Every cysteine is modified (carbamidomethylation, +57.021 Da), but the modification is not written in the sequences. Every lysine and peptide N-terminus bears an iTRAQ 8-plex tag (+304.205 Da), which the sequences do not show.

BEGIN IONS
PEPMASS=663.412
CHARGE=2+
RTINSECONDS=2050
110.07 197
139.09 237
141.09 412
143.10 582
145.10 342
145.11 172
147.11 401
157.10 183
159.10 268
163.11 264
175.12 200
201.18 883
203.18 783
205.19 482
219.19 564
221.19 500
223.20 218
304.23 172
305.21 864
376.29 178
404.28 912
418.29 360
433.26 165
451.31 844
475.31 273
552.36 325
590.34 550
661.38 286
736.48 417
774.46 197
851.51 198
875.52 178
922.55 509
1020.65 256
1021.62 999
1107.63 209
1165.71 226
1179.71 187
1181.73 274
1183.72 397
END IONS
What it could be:
* VADALTK (99%)
Calculated mass: 1324.8176 Da
Bonds covered: 6 of 6
Observed mass: 1324.809 Da
Fragment matches: 451.31 (y1), 552.36 (y2), 736.48 (y4), 851.51 (y5), 922.55 (y6), 404.28 (b1), 475.31 (b2), 590.34 (b3), 661.38 (b4), 774.46 (b5), 875.52 (b6), 376.29 (a1)

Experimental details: Biological source: Sus scrofa domesticus. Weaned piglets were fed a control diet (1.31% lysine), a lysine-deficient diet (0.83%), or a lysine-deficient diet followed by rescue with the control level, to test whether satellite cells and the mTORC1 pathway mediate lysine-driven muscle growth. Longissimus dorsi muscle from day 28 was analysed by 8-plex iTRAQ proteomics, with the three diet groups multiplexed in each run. Experimental condition: run type: fraction series; strain: Duroc x Landrace x Large White crossbred; material: longissimus dorsi skeletal muscle; multiplexed diets: control (1.31% lysine), lysine deficiency (0.83% lysine), lysine rescue, pooled reference; fraction: 12. Protein cleavage by trypsin. Instrument = Orbitrap Fusion; fragmentation = HCD.